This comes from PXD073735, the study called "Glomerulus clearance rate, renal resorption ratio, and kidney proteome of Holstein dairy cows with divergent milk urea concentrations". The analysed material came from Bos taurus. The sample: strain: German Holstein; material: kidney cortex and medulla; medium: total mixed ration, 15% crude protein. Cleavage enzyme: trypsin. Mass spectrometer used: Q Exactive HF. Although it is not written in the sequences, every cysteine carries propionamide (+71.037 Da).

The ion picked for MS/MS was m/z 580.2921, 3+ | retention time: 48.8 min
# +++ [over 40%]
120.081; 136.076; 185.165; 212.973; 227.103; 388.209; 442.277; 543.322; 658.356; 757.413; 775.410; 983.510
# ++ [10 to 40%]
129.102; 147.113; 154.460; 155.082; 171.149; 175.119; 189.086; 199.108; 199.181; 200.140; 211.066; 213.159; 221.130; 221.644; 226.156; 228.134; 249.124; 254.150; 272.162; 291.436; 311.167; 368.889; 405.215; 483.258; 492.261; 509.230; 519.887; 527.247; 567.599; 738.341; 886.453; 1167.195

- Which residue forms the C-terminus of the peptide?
  Arginine (R)

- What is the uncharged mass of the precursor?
  1737.854 Da. Working: subtract the proton mass 1.00728 from the m/z, then multiply by 3.

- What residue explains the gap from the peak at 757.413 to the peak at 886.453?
  Delta = 129.040; match: glutamate (E) (residue mass 129.043).

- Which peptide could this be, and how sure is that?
  - DTGPGVTQPEVDTPLGR: 99%

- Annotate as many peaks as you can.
  658.356 y(6) | 442.277 y(4) | 757.413 y(7) | 543.322 y(5) | 983.510 y(9) | 175.119 y(1) | 272.162 y(5)++ | 527.247 b(6) | 189.086 a(2) | 254.150 internal PGV | 492.261 y(9)++ | 483.258 y(9)-H2O++ | 886.453 y(8) | 509.230 b(6)-H2O | 221.644 y(4)++ | 738.341 b(8)-H2O